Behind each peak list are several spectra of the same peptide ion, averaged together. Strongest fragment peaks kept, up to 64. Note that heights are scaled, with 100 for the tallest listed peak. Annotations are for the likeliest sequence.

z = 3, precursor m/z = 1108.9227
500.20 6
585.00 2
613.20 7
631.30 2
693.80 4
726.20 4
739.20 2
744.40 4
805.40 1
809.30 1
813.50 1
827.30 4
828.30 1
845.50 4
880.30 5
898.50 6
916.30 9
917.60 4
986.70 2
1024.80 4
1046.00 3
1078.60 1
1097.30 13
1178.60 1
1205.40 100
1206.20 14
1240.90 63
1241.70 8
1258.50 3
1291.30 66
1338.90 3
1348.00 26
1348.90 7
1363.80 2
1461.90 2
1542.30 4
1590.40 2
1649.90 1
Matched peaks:
y12++	693.80
y21++	1205.40
y22++ +A	1240.90
y23++ +T	1291.30
y24++ +L	1348.00
y26++ +DL	1461.90
y27++ +C(+57.02)	1542.30
b5+	631.30
b6+ +L	744.40
b7+ +T	845.50
b8+ +A	916.30
b24++	1363.80
y24-H2O++	1338.90
b4-H2O+	500.20
b5-H2O+	613.20
b7-H2O+	827.30
b8-H2O+	898.50
b7-H2O+ isotope	828.30
Ranked matches:
  EIC(+57.02)DLLTAPLEVDDIEIKPDGILYLPEIK (90%)
Modifications: carbamidomethylation on C3
Cleavages seen: 8 of 28
Protein: Mitochondrial genome maintenance protein mgm101 (mgm101, O14354)
Location: 115-143
Organism: Schizosaccharomyces pombe
Stretches of unproven order: E1-I2, D4-L5, P9-I17, K18-Y24, L25-K29

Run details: The biological material was derived from Schizosaccharomyces pombe. Fragmentation was done with CID. Low-resolution MS/MS; allow 0.5 m/z on fragment masses.